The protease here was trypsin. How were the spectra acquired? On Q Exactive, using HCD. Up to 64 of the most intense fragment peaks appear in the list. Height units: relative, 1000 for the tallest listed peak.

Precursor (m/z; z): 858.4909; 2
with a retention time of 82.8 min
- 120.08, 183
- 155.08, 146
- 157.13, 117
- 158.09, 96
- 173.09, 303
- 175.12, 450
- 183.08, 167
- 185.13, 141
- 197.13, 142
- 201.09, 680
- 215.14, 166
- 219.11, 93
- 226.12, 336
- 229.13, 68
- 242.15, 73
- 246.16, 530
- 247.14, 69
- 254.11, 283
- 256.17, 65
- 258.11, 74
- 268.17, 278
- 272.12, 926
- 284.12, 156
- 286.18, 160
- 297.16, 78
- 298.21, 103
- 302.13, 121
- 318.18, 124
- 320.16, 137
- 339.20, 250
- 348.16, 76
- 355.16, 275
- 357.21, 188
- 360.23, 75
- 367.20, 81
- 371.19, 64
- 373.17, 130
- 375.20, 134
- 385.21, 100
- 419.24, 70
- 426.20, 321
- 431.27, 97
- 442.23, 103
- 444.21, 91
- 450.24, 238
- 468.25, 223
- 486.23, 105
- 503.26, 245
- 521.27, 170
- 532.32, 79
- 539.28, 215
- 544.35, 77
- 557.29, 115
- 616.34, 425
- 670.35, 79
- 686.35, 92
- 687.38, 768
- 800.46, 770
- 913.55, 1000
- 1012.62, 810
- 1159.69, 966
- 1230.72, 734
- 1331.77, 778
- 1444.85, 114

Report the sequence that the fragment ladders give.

The precursor ion at m/z 858.4909 carries charge 2+, so its neutral mass is 1714.967 Da.

y-ion ladder, read starting at the C-terminus, from H2O plus a proton (19.018):
y1 175.12: +156.10 = R
y2 246.16: +71.04 = A
y3 375.20: +129.04 = E
y4 503.26: +128.06 = Q
y5 616.34: +113.08 = L/I
y6 687.38: +71.04 = A
y7 800.46: +113.08 = L/I
y8 913.55: +113.09 = L/I
y9 1012.62: +99.07 = V
y10 1159.69: +147.07 = F
y11 1230.72: +71.03 = A
y12 1331.77: +101.05 = T
y13 1444.85: +113.08 = L/I
Subtracting the last y ion from MH+: 271.12 = tentatively D + R, order unknown

With a proton (1.007) as the starting point, the b ladder from the N-terminus reads:
b2 201.09: +200.08 = tentatively A + E, order unknown
b3 272.12: +71.03 = A
b4 385.21: +113.09 = L/I
b6 557.29: +172.08 = tentatively A + T, order unknown

Result: [gap 200.08]ALTAFVLLALQEAR, incomplete where a mass is shown. Mass does not tell L from I, so L stands for either.

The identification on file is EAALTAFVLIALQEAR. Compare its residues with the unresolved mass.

EA accounts for the 200.08 gap (calc. 200.080).
Whole peptide: calculated 1714.962 Da, measured 1714.967.

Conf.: 0.99
Peak labels: 913.55 y(8), 1159.69 y(10), 272.12 b(3), 1012.62 y(9), 1331.77 y(12), 800.46 y(7), 687.38 y(6), 1230.72 y(11), 201.09 b(2), 246.16 y(2), 175.12 y(1), 616.34 y(5), 173.09 a(2), 254.11 b(3)-H2O, 268.17 int. ALT-H2O, 503.26 y(4), 468.25 b(5)-H2O, 539.28 b(6)-H2O, 357.21 a(4), 120.08 imm F, 183.08 b(2)-H2O, 215.14 int. LT, 286.18 int. ALT, 197.13 int. LT-H2O, 185.13 int. AL, 320.16 int. TAF, 375.20 y(3), 318.18 int. AFV, 157.13 int. AL-CO, 557.29 b(6), 1444.85 y(13), 486.23 y(4)-NH3, 442.23 int. ALQE, 298.21 int. LIA, 385.21 b(4), 431.27 int. AFVL, 158.09 y(1)-NH3, 219.11 int. AF, 686.35 b(7)-H2O, 367.20 b(4)-H2O, 670.35 y(6)-NH3, 360.23 int. FVL, 258.11 int. QE, 242.15 int. LQ, 229.13 y(2)-NH3, 256.17 int. AAL, 371.19 int. LQE